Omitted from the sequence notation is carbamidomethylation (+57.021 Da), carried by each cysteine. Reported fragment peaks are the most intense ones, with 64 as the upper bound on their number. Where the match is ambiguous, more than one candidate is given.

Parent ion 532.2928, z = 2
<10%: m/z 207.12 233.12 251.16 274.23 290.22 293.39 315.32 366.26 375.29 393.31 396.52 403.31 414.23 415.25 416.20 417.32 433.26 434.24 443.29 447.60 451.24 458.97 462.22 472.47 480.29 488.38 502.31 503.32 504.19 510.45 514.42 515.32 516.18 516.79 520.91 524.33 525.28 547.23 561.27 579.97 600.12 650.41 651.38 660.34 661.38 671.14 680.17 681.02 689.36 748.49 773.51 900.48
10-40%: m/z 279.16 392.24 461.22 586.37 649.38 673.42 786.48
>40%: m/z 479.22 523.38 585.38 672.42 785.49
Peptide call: YDLSPITVR (99%)
Error: +0.1 ppm | Explained intensity: 71% | Precursor neutral mass: 1062.571 Da | Stretches of unproven order: V8-R9
Assigned peaks:
y2 +VR	274.23
y3 +T	375.29
y4 +I	488.38
y5 +P	585.38
y6 +S	672.42
y7 +L	785.49
y8 +D	900.48
b2 +YD	279.16
b3 +L	392.24
b4 +S	479.22
b6 +PI	689.36
b4-H2O	461.22
a2	251.16
prec-H2O^2	523.38
b4-H2O M+1	462.22
b4 M+1	480.29
y5 M+1	586.37
y6 M+1	673.42
y7 M+1	786.48

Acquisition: The origin of the sample is Magallana gigas. Recorded for this sample: material: gill mitochondria; extract: phosphoprotein-enriched mitochondrial proteins. The protein sample was treated with trypsin for digestion. Expect fragment mass errors of up to 0.5 m/z.